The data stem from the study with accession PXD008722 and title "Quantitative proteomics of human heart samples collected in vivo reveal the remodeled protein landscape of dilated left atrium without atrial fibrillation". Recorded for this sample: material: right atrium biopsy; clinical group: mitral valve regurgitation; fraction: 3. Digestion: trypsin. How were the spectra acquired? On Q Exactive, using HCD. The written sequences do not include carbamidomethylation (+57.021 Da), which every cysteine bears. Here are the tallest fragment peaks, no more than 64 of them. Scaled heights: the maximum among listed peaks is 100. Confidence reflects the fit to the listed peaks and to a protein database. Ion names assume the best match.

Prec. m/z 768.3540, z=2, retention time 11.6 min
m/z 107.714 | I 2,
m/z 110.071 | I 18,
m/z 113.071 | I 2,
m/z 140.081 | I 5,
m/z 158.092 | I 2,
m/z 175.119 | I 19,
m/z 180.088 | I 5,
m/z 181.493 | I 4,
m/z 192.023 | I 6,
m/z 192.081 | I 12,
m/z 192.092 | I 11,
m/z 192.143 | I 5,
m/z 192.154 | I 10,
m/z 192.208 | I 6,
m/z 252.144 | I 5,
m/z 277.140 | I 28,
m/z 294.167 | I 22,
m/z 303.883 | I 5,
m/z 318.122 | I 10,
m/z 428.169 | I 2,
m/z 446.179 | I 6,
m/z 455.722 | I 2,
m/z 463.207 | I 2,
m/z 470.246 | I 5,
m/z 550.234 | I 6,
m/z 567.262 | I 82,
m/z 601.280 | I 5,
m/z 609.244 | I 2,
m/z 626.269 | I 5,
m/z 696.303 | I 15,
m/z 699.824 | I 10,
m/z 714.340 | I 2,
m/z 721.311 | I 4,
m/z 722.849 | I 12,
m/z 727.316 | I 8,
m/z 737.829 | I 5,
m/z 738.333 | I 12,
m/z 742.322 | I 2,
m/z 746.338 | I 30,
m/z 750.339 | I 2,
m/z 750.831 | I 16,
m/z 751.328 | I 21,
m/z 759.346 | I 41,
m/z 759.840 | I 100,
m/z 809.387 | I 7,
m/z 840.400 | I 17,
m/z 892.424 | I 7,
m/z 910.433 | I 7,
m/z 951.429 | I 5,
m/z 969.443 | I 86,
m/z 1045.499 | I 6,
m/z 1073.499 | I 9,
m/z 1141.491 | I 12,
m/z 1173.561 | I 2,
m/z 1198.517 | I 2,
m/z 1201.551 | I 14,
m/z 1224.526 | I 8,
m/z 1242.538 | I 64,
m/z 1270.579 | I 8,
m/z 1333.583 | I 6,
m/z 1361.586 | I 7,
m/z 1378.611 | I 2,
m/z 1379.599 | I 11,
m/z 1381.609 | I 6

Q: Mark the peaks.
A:
- y1+ +R, 175.119
- y3+ +QC, 463.207
- y4+ +Y, 626.269
- y5+ +T, 727.316
- y6+ +I, 840.400
- y7+ +E, 969.443
- y9+ +GD, 1141.491
- y10+ +T, 1242.538
- y11++ +R, 699.824
- b2+ +HR, 294.167
- b5+ +TGD, 567.262
- b6+ +E, 696.303
- b7+ +I, 809.387
- b8+ +T, 910.433
- b8++, 455.722
- b9+ +Y, 1073.499
- b10+ +Q, 1201.551
- b10++, 601.280
- b11+ +C, 1361.586
- y1-NH3+, 158.092
- y2-NH3+, 318.122
- y3-NH3+, 446.179
- y4-NH3+, 609.244
- y7-H2O+, 951.429
- y10-H2O+, 1224.526
- y11-NH3+, 1381.609
- b2-NH3+, 277.140
- b5-NH3+, 550.234
- b8-H2O+, 892.424
- a9+, 1045.499
- a10+, 1173.561
- a11+, 1333.583
- precursor-H2O++, 759.346
- precursor-NH3++, 759.840
- imm H, 110.071

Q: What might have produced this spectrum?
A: HRTGDEITYQCR
Certainty: 99%

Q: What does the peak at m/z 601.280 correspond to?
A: You are looking at b10++ at m/z 601.280, which corresponds to the first 10 residues (HRTGDEITYQ), charge 2+.

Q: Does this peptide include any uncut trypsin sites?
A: The sequence shows 1: after R2.

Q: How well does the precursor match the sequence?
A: That is an error of -0.8 ppm, since the calculated m/z is 768.3546.

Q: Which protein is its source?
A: Complement factor H (CFH, P08603), residues 284 to 295.